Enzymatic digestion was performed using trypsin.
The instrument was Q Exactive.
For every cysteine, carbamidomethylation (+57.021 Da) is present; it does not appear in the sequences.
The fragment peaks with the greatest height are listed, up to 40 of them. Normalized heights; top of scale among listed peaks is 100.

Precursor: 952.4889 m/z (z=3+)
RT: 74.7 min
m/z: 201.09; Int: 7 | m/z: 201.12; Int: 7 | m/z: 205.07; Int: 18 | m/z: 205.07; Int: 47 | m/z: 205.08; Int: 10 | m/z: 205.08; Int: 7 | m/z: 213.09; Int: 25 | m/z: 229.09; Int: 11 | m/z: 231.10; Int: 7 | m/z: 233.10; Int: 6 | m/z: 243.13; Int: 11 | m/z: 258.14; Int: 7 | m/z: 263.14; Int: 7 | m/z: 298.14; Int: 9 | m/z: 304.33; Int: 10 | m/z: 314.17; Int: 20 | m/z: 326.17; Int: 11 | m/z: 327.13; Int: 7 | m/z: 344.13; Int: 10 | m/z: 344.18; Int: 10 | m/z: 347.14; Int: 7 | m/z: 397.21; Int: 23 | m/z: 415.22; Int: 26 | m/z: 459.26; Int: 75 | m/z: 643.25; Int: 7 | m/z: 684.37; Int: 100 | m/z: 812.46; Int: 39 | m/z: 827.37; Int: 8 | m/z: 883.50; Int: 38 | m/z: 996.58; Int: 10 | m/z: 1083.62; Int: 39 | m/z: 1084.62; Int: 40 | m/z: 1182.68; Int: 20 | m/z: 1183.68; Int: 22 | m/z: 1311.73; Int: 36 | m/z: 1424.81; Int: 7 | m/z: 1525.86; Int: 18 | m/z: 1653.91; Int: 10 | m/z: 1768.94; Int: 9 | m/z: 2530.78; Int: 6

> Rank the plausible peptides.
ALETMNNAELDGATLEVSLAKPQPSQK [very strong, 99%]

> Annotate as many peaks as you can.
201.09 internal AE; 201.12 internal SL; 213.09 internal ET-H2O; 229.09 internal NN; 231.10 internal ET; 233.10 internal TM; 243.13 internal LE; 258.14 y2-NH3; 314.17 b3; 326.17 internal LET-H2O; 344.18 internal LET; 347.14 internal TMN; 397.21 b4-H2O; 415.22 b4; 459.26 y4; 684.37 y6; 812.46 y7; 827.37 b8-H2O; 883.50 y8; 996.58 y9; 1083.62 y10; 1084.62 y10 13C; 1182.68 y11; 1183.68 y11 13C; 1311.73 y12; 1424.81 y13; 1525.86 y14; 1653.91 y16; 1768.94 y17